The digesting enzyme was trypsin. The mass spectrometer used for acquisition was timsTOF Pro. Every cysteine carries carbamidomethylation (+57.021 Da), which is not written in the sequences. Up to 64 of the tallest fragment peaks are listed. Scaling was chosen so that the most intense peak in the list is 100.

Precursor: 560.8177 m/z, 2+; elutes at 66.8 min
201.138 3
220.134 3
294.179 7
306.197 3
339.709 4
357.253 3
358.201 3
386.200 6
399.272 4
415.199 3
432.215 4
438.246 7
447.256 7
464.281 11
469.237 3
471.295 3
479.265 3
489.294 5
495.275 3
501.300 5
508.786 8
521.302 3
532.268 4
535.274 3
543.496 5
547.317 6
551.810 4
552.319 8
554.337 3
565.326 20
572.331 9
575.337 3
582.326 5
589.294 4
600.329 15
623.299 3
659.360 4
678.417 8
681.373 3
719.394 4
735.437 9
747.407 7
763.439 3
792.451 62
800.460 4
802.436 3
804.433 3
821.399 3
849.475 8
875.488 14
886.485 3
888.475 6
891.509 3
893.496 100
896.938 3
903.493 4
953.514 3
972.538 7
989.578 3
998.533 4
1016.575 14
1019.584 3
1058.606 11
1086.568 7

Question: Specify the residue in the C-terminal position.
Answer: Lysine, written K.

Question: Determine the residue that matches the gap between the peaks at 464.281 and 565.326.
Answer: Observed 101.045, residue mass 101.048, matched to threonine (T).

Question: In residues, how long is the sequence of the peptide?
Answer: 11 amino acid residues.

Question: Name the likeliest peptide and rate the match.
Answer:
1. NLTGGITGLFK (0.99)

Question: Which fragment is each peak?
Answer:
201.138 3 unassigned
220.134 3 unassigned
294.179 7 y2
306.197 3 unassigned
339.709 4 y6^2
357.253 3 unassigned
358.201 3 unassigned
386.200 6 b4
399.272 4 unassigned
415.199 3 unassigned
432.215 4 unassigned
438.246 7 y9-18^2
447.256 7 y9^2
464.281 11 y4
469.237 3 unassigned
471.295 3 unassigned
479.265 3 unassigned
489.294 5 unassigned
495.275 3 y10-17^2
501.300 5 unassigned
508.786 8 unassigned
521.302 3 unassigned
532.268 4 unassigned
535.274 3 unassigned
543.496 5 unassigned
547.317 6 y5-18
551.810 4 precursor-18^2
552.319 8 unassigned
554.337 3 unassigned
565.326 20 y5
572.331 9 unassigned
575.337 3 unassigned
582.326 5 unassigned
589.294 4 unassigned
600.329 15 unassigned
623.299 3 unassigned
659.360 4 unassigned
678.417 8 y6
681.373 3 unassigned
719.394 4 unassigned
735.437 9 y7
747.407 7 unassigned
763.439 3 unassigned
792.451 62 y8
800.460 4 unassigned
802.436 3 unassigned
804.433 3 unassigned
821.399 3 unassigned
849.475 8 unassigned
875.488 14 y9-18
886.485 3 unassigned
888.475 6 unassigned
891.509 3 unassigned
893.496 100 y9
896.938 3 unassigned
903.493 4 unassigned
953.514 3 unassigned
972.538 7 unassigned
989.578 3 y10-17
998.533 4 unassigned
1016.575 14 unassigned
1019.584 3 unassigned
1058.606 11 unassigned
1086.568 7 unassigned

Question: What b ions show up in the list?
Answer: b4.

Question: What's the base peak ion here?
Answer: m/z: 893.496 | Ion: y9 | Description: the last 9 residues (TGGITGLFK), charge 1+